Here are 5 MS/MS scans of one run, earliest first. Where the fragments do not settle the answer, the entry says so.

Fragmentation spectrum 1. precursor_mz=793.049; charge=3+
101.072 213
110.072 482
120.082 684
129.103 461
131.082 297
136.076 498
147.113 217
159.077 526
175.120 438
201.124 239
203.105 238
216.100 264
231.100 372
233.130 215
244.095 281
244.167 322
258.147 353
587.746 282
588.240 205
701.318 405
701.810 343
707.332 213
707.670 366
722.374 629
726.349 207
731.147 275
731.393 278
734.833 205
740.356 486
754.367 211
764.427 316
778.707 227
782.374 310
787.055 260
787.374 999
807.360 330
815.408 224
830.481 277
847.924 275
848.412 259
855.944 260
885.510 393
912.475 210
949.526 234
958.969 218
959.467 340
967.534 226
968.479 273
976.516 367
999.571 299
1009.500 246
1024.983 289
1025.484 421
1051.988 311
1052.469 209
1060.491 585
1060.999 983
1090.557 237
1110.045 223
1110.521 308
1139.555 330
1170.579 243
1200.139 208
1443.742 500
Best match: SAVANAEHNLELNPDELFVTR, carrying a potassium ion in place of a proton (+37.956 Da) at an undetermined site, probability 40%
Peak assignments:
- immonium H, 110.072
- immonium F, 120.082
- a2, 131.082
- b2, 159.077
- y1, 175.120
- b3, 258.147
- b11^2+, 587.746
- b13^2+, 701.318
- y18^3+, 707.332
- y18^3+ M+1, 707.670
- y19^3+, 740.356
- y6, 764.427
- precursor-H2O^3+, 787.055
- precursor-NH3^3+, 787.374
- b15^2+, 807.360
- y16-H2O^2+, 958.969
- y16-H2O^2+ M+1, 959.467
- y8, 976.516
- y17^2+, 1024.983
- y17^2+ M+1, 1025.484
- y18-NH3^2+, 1051.988
- y18^2+, 1060.491
- y18^2+ M+1, 1060.999
- y9, 1090.557
- y19^2+, 1110.045

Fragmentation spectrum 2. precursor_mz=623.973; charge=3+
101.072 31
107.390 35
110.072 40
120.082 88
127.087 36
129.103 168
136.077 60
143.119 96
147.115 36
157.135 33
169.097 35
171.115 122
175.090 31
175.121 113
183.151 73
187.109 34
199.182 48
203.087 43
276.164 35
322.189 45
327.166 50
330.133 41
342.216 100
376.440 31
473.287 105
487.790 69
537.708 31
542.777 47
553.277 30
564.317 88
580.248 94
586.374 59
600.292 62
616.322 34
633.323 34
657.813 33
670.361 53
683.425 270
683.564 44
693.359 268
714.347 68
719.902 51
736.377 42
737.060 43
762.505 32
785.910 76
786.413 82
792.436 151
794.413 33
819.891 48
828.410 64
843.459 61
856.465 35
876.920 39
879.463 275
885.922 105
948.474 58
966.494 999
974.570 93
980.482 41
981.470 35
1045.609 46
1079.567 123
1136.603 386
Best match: VDDILDDYSIPLGQIR with a calcium ion in place of two protons (+37.947 Da); the site is not settled, probability 90%
From protein: Carbon monoxide dehydrogenase accessory protein CooC (DEACI_1306, A0A8S0X5P8) | Residues: 83-98
Peak assignments:
- immonium Q, 101.072
- immonium Y, 136.077
- y1, 175.121
- a2, 187.109
- b3, 330.133
- y6^2+, 342.216
- y4, 473.287
- y5, 586.374
- y10^2+, 600.292
- y11^2+, 657.813
- y6, 683.425
- y12^2+, 714.347
- y14-NH3^2+, 819.891
- y14^2+, 828.410
- y15-H2O^2+, 876.920
- y15^2+, 885.922

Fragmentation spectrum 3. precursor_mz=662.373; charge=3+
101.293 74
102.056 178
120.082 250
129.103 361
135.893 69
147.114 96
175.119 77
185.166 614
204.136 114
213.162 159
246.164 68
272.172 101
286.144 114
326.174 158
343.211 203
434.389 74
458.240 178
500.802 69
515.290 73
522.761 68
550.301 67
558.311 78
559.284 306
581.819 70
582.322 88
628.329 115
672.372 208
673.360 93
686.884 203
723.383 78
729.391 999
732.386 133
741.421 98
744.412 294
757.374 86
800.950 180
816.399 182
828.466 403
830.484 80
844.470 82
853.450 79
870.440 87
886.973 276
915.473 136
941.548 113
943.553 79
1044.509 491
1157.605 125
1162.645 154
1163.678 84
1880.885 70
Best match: VIGDIPLDPLVVTQDLAGK and a sodium ion in place of a proton (+21.982 Da), position not fixed by the fragments, probability 40%
Peak assignments:
- y1-H2O, 129.103
- y1, 147.114
- a2, 185.166
- y2, 204.136
- b2, 213.162
- int. IGD, 286.144
- int. DIP, 326.174
- y11^2+, 581.819
- y11^2+ M+1, 582.322
- y13-H2O^2+, 686.884
- y14^2+, 744.412
- y15^2+, 800.950
- y8, 853.450
- y17^2+, 886.973
- y11, 1162.645

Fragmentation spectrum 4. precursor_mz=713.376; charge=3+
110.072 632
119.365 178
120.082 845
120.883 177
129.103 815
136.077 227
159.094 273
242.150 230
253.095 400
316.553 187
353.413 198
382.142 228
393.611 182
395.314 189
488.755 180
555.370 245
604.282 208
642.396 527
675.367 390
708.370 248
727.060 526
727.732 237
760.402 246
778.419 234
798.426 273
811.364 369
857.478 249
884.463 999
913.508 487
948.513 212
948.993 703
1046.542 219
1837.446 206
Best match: GAIEGDFVPLGFGDVSGILPR with a sodium ion in place of a proton (+21.982 Da) (unlocalised), probability 40%
Peak assignments:
- immonium F, 120.082
- b3, 242.150
- y5, 555.370
- y6, 642.396
- y13^2+, 675.367
- y15^2+, 798.426
- y17^2+, 884.463
- y18^2+, 948.993

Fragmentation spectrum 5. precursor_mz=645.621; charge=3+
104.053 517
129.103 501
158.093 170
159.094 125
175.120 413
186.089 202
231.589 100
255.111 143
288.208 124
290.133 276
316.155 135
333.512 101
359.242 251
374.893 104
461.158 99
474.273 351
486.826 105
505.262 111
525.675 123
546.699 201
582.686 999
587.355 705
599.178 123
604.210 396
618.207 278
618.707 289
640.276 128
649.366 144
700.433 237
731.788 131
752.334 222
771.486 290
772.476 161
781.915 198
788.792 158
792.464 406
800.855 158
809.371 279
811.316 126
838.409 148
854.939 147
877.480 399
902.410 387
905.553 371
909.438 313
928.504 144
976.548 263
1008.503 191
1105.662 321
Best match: MWNYASEEDAILDALR, carrying a potassium ion in place of a proton (+37.956 Da) at an undetermined site, probability 90%
From protein: Leucine dehydrogenase (DEACI_2530, A0A8S0WGR4) | Residues: 45-60
Peak assignments:
- immonium M, 104.053
- y1-NH3, 158.093
- immonium W, 159.094
- y1, 175.120
- y2, 288.208
- a2, 290.133
- y3, 359.242
- y4, 474.273
- y5, 587.355
- y6, 700.433
- y13^2+, 752.334
- y7, 771.486
- y14-NH3^2+, 800.855
- y14^2+, 809.371
- y15^2+, 902.410

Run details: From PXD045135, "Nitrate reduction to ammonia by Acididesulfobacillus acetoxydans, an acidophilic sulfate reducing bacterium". The sample analysed here came from Acididesulfobacillus acetoxydans. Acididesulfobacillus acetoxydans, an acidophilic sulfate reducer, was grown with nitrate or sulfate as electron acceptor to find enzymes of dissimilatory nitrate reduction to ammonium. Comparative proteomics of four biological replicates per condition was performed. Peptides were generated by digestion with trypsin. The instrument was Orbitrap Exploris 480, and the fragmentation method was HCD.